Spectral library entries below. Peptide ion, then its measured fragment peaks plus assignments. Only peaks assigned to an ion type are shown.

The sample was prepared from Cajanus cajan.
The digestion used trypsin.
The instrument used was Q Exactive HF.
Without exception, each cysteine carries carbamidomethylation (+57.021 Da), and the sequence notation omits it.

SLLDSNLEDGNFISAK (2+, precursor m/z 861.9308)
"130.086","5" <y1-NH3>
"147.113","21" <y1>
"173.128","100" <a2>
"183.113","4" <b2-H2O>
"200.139","5" <y2-H2O>
"201.123","64" <b2>
"218.149","5" <y2>
"229.118","7" <int. LD>
"243.134","5" <int. LE>
"296.196","5" <b3-H2O>
"305.182","46" <y3>
"315.168","6" <int. SNL>
"418.265","24" <y4>
"430.191","5" <int. LDSN>
"434.166","5" <int. DGNF>
"565.336","6" <y5>
"736.400","35" <y7>
"851.428","40" <y8>
"962.453","18" <y9-H2O>
"980.468","46" <y9>
"1093.554","35" <y10>
"1207.593","17" <y11>
"1294.625","23" <y12>
"1409.653","24" <y13>
"1522.739","6" <y14>
Est. probability: 99%

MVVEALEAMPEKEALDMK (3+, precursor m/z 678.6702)
"130.086","10" <y1-NH3>
"147.113","12" <y1>
"157.133","14" <int. AL-CO>
"173.092","3" <int. EA-CO>
"185.128","10" <int. AL>
"201.087","15" <int. EA>
"201.123","17" <int. VE-CO>
"203.121","100" <a2>
"227.103","4" <int. PE>
"229.119","28" <int. VE>
"231.116","36" <b2>
"243.133","12" <int. LE>
"278.152","24" <y2>
"296.160","4" <int. EAL-H2O>
"300.155","30" <int. VEA>
"314.171","24" <int. EAL>
"355.197","11" <int. PEK>
"385.207","10" <int. ALEA>
"393.178","3" <y3>
"413.239","4" <int. VEAL>
"530.770","12" <y9++>
"555.277","4" <int. PEKEA>
"577.302","8" <y5>
"668.360","14" <int. PEKEAL>
"696.334","4" <y12++>
"706.342","3" <y6>
"752.868","3" <y13++>
"788.384","4" <y14++>
"834.437","13" <y7>
"852.907","5" <y15++>
"963.483","3" <y8>
"1042.530","3" <y9-H2O>
"1060.533","82" <y9>
"1191.578","16" <y10>
"1262.607","12" <y11>
"1373.634","3" <y12-H2O>
"1391.651","18" <y12>
Est. probability: 99%

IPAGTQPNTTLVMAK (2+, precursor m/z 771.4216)
"130.086","15" <y1-NH3>
"147.113","25" <y1>
"183.150","16" <a2>
"211.144","18" <b2>
"218.150","28" <y2>
"226.119","19" <int. PAG>
"282.181","7" <b3>
"309.155","22" <int. TQP-H2O>
"313.151","14" <int. PNT>
"327.167","15" <int. TQP>
"340.161","8" <int. QPN>
"349.190","30" <y3>
"448.260","16" <y4>
"455.224","30" <int. PAGTQ>
"561.343","9" <y5>
"568.309","11" <b6>
"626.352","19" <int. PNTTLV>
"714.881","18" <y14++>
"963.490","17" <b10-H2O>
"974.533","100" <y9>
"981.500","15" <b10>
"1085.570","14" <y10-NH3>
"1094.583","11" <b11>
"1102.585","8" <y10>
"1260.666","17" <y12>
"1331.698","22" <y13>
Est. probability: 99%

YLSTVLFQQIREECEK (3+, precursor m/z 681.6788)
"130.086","9" <y1-NH3>
"136.076","100" <Y immonium>
"147.113","15" <y1>
"171.076","4" <int. ST-H2O>
"173.129","5" <int. LS-CO>
"183.113","5" <int. LS-H2O>
"185.165","6" <int. VL-CO>
"189.087","6" <int. ST>
"201.124","10" <int. LS>
"213.160","6" <int. VL>
"233.165","3" <int. LF-CO>
"249.160","46" <a2>
"258.146","5" <y2-H2O>
"261.159","2" <int. LF>
"270.145","17" <int. STV-H2O>
"277.155","11" <b2>
"288.155","7" <int. STV>
"436.186","7" <y3>
"610.290","5" <y9++>
"683.824","9" <y10++>
"740.367","12" <y11++>
"789.900","6" <y12++>
"850.373","6" <y6>
"883.944","11" <y14++>
"963.455","7" <y7>
"1091.510","7" <y8>
"1202.547","6" <y9-NH3>
"1219.570","13" <y9>
"1366.642","19" <y10>
"1479.726","9" <y11>
Est. probability: 99%

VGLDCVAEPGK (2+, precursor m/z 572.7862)
"130.086","9" <y1-NH3>
"143.118","10" <int. GL-CO>
"147.113","20" <y1>
"157.097","5" <b2>
"171.112","9" <int. GL>
"201.123","6" <int. LD-CO>
"204.134","17" <y2>
"229.118","6" <int. LD>
"276.063","5" <int. DC>
"283.177","6" <y3-H2O>
"300.155","9" <int. VAE>
"301.187","100" <y3>
"412.217","9" <y4-H2O>
"430.229","7" <y4>
"446.171","6" <int. GLDC>
"501.267","24" <y5>
"600.333","8" <y6>
"760.367","10" <y7>
"875.388","28" <y8>
"1045.500","9" <y10>
Est. probability: 99%